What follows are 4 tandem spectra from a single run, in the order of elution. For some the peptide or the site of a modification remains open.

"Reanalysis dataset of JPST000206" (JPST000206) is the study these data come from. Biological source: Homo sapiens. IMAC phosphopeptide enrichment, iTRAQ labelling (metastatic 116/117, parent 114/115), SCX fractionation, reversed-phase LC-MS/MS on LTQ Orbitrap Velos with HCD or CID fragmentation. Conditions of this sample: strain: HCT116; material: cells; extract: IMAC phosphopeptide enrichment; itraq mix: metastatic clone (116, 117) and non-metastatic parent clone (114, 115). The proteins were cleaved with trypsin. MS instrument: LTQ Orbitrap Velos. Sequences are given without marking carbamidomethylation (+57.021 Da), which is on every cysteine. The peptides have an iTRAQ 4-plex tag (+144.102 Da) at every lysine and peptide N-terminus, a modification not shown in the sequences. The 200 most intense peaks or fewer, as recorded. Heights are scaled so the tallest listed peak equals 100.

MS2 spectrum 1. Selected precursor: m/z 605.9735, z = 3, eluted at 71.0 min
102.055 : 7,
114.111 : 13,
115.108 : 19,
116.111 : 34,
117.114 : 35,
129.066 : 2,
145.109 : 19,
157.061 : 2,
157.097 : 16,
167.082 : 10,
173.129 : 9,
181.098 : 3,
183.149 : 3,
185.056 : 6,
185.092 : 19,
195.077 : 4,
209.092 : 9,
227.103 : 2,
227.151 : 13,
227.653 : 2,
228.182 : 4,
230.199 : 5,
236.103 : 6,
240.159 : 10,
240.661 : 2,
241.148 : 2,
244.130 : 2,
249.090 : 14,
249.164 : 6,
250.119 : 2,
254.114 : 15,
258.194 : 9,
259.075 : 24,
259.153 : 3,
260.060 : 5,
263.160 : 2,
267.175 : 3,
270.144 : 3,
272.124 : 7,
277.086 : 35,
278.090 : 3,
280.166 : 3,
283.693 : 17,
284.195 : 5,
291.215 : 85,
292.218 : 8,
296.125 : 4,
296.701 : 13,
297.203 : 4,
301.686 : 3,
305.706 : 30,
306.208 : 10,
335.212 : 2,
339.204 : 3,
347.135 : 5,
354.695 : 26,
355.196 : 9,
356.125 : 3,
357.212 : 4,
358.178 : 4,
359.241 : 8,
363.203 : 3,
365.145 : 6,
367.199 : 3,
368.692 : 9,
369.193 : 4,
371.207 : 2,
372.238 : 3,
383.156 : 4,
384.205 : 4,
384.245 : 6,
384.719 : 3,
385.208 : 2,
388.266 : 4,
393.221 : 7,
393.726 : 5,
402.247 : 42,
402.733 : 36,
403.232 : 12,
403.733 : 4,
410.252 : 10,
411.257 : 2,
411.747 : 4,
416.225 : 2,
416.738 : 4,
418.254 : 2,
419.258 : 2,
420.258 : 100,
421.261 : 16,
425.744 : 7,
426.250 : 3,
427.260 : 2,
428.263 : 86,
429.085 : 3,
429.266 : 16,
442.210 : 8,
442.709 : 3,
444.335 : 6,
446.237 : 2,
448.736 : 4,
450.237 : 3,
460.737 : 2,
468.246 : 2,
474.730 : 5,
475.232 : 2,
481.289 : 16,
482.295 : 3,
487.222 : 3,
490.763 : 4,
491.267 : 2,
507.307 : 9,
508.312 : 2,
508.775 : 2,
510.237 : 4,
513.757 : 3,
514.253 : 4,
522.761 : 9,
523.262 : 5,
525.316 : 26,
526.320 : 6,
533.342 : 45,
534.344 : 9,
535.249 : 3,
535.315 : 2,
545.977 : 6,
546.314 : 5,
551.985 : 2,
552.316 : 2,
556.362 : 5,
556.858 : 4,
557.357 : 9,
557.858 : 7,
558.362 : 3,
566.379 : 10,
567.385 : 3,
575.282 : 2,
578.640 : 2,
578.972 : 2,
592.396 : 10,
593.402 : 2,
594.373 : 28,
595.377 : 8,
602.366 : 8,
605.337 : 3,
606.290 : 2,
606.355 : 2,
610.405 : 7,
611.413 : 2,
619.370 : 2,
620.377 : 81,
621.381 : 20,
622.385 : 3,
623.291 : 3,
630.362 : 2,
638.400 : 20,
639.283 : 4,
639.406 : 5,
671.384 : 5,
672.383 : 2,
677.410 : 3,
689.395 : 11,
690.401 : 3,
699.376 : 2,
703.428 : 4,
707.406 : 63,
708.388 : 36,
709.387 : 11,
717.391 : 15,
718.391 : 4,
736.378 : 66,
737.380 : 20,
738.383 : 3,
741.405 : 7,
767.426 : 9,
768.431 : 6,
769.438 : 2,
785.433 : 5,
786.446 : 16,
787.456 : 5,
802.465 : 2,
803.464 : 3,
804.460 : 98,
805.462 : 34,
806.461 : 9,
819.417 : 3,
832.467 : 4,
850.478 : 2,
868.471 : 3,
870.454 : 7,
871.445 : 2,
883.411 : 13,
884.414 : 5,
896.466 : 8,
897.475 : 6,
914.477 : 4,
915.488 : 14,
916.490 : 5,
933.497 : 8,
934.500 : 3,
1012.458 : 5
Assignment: ITS[Phospho]PLM[Oxidation]EPSSIEK
Confidence: secure, 99%
Peak annotations: 102.055: Imm-E, 114.111: tag reporter, 115.108: tag reporter, 116.111: tag reporter, 117.114: tag reporter, 145.109: whole tag, 157.097: PS-CO internal, 167.082: PS-H2O internal, 185.092: PS internal, 209.092: EP-H2O internal, 227.103: EP internal, 230.199: a1, 249.090: M[Oxidation]E-CO internal, 254.114: PSS-H2O internal, 258.194: b1, 259.075: M[Oxidation]E-H2O internal, 267.175: y3 2+, 272.124: PSS internal, 277.086: M[Oxidation]E internal, 278.090: M[Oxidation]E internal isotope, 291.215: y1, 292.218: y1 isotope, 301.686: y4-H2O 2+, 358.178: PLM[Oxidation] internal, 359.241: b2, 385.208: PSSI internal, 402.247: y2-H2O, 402.733: y6 2+, 403.232: y6 2+ isotope, 403.733: y6 2+ 2nd isotope, 420.258: y2, 421.261: y2 isotope, 428.263: b3-H3PO4, 429.266: b3-H3PO4 isotope, 487.222: PLM[Oxidation]E internal, 514.253: PSSIE internal, 525.316: b4-H3PO4, 526.320: b4-H3PO4 isotope, 533.342: y3, 534.344: y3 isotope, 602.366: y4-H2O, 620.377: y4, 621.381: y4 isotope, 622.385: y4 2nd isotope, 623.291: b4, 638.400: b5-H3PO4, 639.406: b5-H3PO4 isotope, 689.395: y5-H2O, 690.401: y5-H2O isotope, 707.406: y5, 736.378: b5, 737.380: b5 isotope, 738.383: b5 2nd isotope, 785.433: b6-H3PO4, 786.446: y6-H2O, 787.456: y6-H2O isotope, 804.460: y6, 805.462: y6 isotope, 806.461: y6 2nd isotope, 819.417: b6-CH4SO, 883.411: b6, 884.414: b6 isotope, 914.477: b7-H3PO4, 915.488: y7-H2O, 916.490: y7-H2O isotope, 933.497: y7, 934.500: y7 isotope, 1012.458: b7

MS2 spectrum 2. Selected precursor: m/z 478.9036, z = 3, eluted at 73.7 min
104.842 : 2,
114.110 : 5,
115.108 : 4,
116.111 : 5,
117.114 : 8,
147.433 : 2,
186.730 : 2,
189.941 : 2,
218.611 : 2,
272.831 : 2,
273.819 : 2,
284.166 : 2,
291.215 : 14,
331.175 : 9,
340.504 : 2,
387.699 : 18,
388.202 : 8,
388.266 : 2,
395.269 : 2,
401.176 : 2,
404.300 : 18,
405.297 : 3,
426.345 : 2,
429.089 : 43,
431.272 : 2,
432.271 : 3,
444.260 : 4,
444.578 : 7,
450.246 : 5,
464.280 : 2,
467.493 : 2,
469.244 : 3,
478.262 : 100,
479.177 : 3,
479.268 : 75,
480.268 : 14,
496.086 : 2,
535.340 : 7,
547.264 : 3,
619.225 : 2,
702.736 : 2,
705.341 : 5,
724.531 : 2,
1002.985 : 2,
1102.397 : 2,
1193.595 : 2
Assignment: GEFSAS[Phospho]PMLK
Confidence: favoured, 65%
Close rivals: GEFS[Phospho]ASPMLK, outside chance, 35%
Same sequence; the site is what is uncertain.
Peak annotations for the first candidate: 114.110: tag reporter, 115.108: tag reporter, 116.111: tag reporter, 117.114: tag reporter, 291.215: y1, 331.175: b2, 404.300: y2, 450.246: a3, 535.340: y3, 547.264: b4-H2O, 705.341: b6-H3PO4

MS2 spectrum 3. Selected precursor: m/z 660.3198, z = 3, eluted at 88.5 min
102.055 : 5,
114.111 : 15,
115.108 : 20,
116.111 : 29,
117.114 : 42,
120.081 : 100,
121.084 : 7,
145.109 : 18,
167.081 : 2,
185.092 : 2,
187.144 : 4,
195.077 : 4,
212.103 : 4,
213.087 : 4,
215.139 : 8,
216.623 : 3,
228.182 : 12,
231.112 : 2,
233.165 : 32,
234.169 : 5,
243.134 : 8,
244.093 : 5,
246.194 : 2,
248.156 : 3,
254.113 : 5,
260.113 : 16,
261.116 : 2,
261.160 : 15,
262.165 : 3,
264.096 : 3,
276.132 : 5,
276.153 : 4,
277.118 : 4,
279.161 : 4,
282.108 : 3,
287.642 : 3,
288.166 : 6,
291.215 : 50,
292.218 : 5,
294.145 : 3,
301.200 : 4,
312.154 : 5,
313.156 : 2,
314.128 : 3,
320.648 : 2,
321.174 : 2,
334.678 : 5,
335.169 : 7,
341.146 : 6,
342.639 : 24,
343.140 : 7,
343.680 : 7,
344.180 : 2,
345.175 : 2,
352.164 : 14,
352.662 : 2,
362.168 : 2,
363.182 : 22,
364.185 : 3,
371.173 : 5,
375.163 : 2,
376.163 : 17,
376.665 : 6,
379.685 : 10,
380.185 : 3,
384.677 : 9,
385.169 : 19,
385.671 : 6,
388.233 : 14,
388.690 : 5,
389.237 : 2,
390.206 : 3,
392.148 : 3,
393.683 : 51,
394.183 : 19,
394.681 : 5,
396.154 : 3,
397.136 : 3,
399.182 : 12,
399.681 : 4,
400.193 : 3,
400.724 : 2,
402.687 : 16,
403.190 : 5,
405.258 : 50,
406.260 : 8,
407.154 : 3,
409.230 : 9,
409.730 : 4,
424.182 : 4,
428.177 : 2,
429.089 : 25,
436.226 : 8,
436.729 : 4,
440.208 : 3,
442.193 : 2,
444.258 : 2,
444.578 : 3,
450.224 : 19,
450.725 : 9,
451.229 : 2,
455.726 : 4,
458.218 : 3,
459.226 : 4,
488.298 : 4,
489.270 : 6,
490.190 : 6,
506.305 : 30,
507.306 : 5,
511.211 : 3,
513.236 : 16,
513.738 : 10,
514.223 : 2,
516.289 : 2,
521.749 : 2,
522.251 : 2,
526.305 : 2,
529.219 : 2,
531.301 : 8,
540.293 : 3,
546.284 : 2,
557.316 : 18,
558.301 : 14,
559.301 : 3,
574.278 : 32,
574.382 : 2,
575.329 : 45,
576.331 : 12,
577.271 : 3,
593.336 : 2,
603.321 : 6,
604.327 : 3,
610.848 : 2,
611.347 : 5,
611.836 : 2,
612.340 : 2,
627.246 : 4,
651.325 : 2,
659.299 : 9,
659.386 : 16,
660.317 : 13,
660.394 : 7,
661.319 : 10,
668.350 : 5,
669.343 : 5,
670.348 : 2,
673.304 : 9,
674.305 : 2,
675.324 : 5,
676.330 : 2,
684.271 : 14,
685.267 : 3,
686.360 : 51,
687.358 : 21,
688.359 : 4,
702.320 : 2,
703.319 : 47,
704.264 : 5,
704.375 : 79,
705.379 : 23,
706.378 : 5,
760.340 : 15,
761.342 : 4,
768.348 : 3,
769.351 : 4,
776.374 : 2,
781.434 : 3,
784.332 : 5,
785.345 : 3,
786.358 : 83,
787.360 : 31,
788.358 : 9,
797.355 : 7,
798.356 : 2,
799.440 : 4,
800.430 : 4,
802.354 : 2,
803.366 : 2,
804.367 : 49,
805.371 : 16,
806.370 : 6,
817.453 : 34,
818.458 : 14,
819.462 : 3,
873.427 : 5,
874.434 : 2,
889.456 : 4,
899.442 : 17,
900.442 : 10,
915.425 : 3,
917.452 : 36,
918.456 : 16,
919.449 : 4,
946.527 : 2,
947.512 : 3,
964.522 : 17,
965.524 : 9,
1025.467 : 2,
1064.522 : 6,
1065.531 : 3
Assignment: MSPNETLFLES[Phospho]TNK
Confidence: secure, 98%
Peak annotations: 102.055: Imm-E, 114.111: tag reporter, 115.108: tag reporter, 116.111: tag reporter, 117.114: tag reporter, 120.081: Imm-F, 121.084: Imm-F isotope, 145.109: whole tag, 167.081: SP-H2O internal, 185.092: SP internal, 187.144: TL-CO internal, 212.103: PN internal, 215.139: TL internal, 233.165: LF-CO internal, 234.169: LF-CO internal isotope, 243.134: LE internal, 244.093: NE internal, 248.156: a1, 261.160: LF internal, 262.165: LF internal isotope, 276.153: b1, 288.166: y4-H3PO4 2+, 291.215: y1, 292.218: y1 isotope, 341.146: PNE internal, 344.180: ETL internal, 345.175: b2-H2O, 363.182: b2, 364.185: b2 isotope, 388.233: y2-NH3, 389.237: y2-NH3 isotope, 405.258: y2, 406.260: y2 isotope, 409.230: y6-H3PO4 2+, 409.730: y6-H3PO4 2+ isotope, 428.177: SPNE internal, 442.193: PNET internal, 458.218: y6 2+, 488.298: y3-H2O, 506.305: y3, 507.306: y3 isotope, 546.284: a4, 574.278: b4, 575.329: y4-H3PO4, 576.331: y4-H3PO4 isotope, 660.317: parent 3+, 673.304: y4, 674.305: y4 isotope, 675.324: a5, 676.330: a5 isotope, 703.319: b5, 704.375: y5-H3PO4, 705.379: y5-H3PO4 isotope, 706.378: y5-H3PO4 2nd isotope, 776.374: a6, 784.332: y5-H2O, 786.358: b6-H2O, 787.360: b6-H2O isotope, 788.358: b6-H2O 2nd isotope, 802.354: y5, 804.367: b6, 805.371: b6 isotope, 806.370: b6 2nd isotope, 817.453: y6-H3PO4, 818.458: y6-H3PO4 isotope, 819.462: y6-H3PO4 2nd isotope, 889.456: a7, 899.442: b7-H2O, 900.442: b7-H2O isotope, 915.425: y6, 917.452: b7, 918.456: b7 isotope, 964.522: y7-H3PO4, 965.524: y7-H3PO4 isotope, 1064.522: b8, 1065.531: b8 isotope

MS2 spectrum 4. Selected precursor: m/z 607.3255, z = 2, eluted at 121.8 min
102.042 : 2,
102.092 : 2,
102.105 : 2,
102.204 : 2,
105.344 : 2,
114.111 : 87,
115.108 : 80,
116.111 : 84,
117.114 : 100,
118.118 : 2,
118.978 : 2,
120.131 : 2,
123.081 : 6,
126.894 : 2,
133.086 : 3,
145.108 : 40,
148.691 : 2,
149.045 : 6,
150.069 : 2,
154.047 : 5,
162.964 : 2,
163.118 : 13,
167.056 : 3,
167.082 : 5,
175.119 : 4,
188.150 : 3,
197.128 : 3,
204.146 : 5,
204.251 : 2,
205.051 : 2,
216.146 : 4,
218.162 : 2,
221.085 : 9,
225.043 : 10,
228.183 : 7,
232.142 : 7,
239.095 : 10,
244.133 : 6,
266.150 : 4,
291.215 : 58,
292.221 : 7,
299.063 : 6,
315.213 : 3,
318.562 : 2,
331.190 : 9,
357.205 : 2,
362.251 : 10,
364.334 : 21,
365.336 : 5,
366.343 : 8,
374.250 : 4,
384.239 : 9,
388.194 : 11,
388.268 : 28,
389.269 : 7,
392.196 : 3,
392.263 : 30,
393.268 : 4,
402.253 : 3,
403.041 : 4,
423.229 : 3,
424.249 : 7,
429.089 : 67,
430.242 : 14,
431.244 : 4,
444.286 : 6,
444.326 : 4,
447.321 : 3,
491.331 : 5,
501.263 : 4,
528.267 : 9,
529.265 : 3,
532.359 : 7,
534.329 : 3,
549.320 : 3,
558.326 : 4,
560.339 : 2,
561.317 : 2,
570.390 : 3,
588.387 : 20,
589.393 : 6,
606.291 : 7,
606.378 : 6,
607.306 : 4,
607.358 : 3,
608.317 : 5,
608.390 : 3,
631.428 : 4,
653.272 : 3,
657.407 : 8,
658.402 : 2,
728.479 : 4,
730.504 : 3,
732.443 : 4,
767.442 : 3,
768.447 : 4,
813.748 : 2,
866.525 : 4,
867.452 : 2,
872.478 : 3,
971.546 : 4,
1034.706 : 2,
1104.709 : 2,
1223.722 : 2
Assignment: SSS[Phospho]PVGLAK
Confidence: favoured, 75%
Close rivals: SS[Phospho]SPVGLAK, outside chance, 20%
Same sequence; the site is what is uncertain.
Peak annotations for the first candidate: 114.111: tag reporter, 115.108: tag reporter, 116.111: tag reporter, 117.114: tag reporter, 118.118: tag reporter isotope, 145.108: whole tag, 204.146: a1, 232.142: b1, 291.215: y1, 292.221: y1 isotope, 362.251: y2, 388.194: b3-H3PO4, 532.359: y4, 631.428: y5, 728.479: y6